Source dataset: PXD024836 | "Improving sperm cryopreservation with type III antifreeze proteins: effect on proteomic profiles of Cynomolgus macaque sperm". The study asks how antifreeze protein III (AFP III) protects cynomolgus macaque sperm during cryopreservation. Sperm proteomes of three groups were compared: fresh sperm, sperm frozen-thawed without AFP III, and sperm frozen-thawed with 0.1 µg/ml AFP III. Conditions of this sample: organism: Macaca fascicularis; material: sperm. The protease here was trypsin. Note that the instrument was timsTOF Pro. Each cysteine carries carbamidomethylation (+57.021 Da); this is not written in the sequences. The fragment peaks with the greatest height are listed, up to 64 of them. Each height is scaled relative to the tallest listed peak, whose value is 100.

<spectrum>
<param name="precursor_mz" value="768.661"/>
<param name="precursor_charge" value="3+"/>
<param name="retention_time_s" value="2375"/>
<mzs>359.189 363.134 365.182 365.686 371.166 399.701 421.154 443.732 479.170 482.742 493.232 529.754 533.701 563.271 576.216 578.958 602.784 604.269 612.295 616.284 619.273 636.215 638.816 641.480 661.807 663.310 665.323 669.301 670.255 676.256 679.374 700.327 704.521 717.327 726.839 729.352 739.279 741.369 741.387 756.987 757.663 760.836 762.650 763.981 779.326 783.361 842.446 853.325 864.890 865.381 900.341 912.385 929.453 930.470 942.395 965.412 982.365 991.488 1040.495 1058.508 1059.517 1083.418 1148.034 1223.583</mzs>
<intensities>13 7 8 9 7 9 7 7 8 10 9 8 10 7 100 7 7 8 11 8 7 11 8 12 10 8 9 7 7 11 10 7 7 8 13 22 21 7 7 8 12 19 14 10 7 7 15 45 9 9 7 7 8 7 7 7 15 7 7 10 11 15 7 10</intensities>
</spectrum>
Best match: TEKPCLLSEYTENYPCYH
Conf.: secure, 99%
Modifications: only the fixed ones
Intensity explained: 55%
Cleavages seen: 12 of 17
Observed mass: 2302.961 Da
Fragment matches: 479.170 y3+, 576.216 y4+, 739.279 y5+, 853.325 y6+, 982.365 y7+, 1083.418 y8+, 359.189 b3+, 616.284 b5+, 729.352 b6+, 365.182 b6++, 842.446 b7+, 929.453 b8+, 1058.508 b9+, 529.754 b9++, 661.807 b11++, 783.361 b13++, 864.890 b14++, 533.701 y8-NH3++, 779.326 y12-H2O++, 1040.495 b9-H2O+, 602.784 b10-NH3++, 717.327 b12-H2O++, 762.650 parent-H2O+++, 421.154 int. YPC, 700.327 int. PCLLSE, 1059.517 b9+ isotope